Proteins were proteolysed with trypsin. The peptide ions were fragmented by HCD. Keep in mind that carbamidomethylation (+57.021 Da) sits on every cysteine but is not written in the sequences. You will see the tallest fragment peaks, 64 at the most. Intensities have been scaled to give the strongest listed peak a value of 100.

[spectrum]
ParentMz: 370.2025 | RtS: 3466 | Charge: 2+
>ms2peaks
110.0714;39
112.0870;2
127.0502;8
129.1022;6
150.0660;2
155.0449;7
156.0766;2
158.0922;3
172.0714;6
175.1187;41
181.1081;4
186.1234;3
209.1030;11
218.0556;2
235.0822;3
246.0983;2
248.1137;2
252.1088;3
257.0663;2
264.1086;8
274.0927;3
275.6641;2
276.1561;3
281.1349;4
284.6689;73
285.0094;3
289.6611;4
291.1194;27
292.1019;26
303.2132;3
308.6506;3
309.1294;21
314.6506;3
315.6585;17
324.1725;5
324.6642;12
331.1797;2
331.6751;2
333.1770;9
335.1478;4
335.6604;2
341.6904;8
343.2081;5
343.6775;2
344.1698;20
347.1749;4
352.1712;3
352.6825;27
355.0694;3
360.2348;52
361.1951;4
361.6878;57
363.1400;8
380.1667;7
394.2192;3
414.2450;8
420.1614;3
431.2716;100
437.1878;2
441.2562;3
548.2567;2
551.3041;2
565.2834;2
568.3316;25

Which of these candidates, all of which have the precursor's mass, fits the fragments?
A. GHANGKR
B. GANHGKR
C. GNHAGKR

Answer: C (GNHAGKR). Matching b and y ions: 7 for A, 7 for B and 12 for C.

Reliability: 99%
Fragment annotation: 110.0714 [immonium H] | 112.0870 [immonium R-17] | 155.0449 [b2-17] | 158.0922 [y1-17] | 172.0714 [b2] | 175.1187 [y1] | 181.1081 [internal-HA-28] | 186.1234 [internal-GK] | 209.1030 [internal-HA] | 252.1088 [internal-NH] | 276.1561 [y5-17(2+)] | 281.1349 [a3] | 284.6689 [y5(2+)] | 291.1194 [b3-18] | 292.1019 [b3-17] | 303.2132 [y2] | 309.1294 [b3] | 333.1770 [y6-17(2+)] | 341.6904 [y6(2+)] | 343.2081 [y3-17] | 352.1712 [a4] | 360.2348 [y3] | 361.1951 [prec-18(2+)] | 361.6878 [prec-17(2+)] | 363.1400 [b4-17] | 380.1667 [b4] | 394.2192 [internal-HAGK] | 414.2450 [y4-17] | 420.1614 [b5-17] | 431.2716 [y4] | 437.1878 [b5] | 548.2567 [b6-17] | 551.3041 [y5-17] | 565.2834 [b6] | 568.3316 [y5]